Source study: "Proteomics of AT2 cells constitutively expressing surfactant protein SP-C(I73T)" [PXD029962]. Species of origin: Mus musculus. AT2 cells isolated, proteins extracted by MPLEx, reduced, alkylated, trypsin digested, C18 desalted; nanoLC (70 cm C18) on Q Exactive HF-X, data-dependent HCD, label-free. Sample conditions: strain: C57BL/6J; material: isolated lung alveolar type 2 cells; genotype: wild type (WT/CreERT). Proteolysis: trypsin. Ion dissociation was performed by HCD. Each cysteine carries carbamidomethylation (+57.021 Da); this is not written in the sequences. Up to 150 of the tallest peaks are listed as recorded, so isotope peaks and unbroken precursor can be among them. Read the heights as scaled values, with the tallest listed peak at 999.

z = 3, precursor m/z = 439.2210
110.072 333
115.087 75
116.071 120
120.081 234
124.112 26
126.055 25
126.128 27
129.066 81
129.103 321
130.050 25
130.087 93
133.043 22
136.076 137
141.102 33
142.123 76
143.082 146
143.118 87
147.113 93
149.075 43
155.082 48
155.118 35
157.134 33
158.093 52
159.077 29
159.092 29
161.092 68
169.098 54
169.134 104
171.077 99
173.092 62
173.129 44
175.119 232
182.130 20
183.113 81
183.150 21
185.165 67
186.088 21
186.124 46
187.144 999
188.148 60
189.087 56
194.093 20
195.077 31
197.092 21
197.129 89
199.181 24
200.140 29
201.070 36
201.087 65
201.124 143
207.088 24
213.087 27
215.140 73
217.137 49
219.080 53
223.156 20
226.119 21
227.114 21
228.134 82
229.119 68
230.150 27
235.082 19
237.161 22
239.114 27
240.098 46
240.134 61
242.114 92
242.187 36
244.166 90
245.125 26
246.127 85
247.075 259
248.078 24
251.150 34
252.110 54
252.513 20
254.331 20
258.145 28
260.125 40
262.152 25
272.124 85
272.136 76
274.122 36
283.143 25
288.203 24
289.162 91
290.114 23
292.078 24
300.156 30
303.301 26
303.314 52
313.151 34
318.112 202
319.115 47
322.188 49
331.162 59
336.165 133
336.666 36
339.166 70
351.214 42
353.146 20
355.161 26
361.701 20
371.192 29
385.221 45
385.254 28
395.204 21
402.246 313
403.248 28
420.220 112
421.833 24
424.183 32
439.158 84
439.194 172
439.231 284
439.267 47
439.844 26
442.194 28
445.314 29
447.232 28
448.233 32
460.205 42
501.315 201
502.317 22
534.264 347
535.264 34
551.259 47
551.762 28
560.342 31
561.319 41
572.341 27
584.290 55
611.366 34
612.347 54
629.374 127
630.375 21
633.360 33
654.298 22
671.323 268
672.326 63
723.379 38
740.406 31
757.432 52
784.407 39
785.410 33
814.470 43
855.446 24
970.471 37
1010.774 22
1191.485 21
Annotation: {"187.144": "a2", "534.264": "y5", "110.072": "Imm-H", "671.323": "y6", "318.112": "int(MDA)", "336.165": "y6(2+)", "420.220": "y4", "197.129": "b2-18", "215.140": "b2", "672.326": "y6+i", "188.148": "a2+i", "322.188": "int(ALH)", "551.259": "y10(2+)", "319.115": "int(MDA)+i", "784.407": "y7", "970.471": "y9", "336.666": "y6(2+)+i", "535.264": "y5+i", "785.410": "y7+i", "300.156": "int(DAL)", "551.762": "y10(2+)+i", "245.125": "y2-17", "262.152": "y2", "855.446": "y8", "654.298": "y6-17"}
Top hit: TIMDALHNASRS, probability 99%
Formula: C53H90N18O19S | Monoisotopic mass: 1314.6350 Da | Share of listed intensity explained: 30% | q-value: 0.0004 | Protein: Intraflagellar transport protein 74 homolog (Ift74, Q8BKE9) | Residues: 589-600 | Species: Mus musculus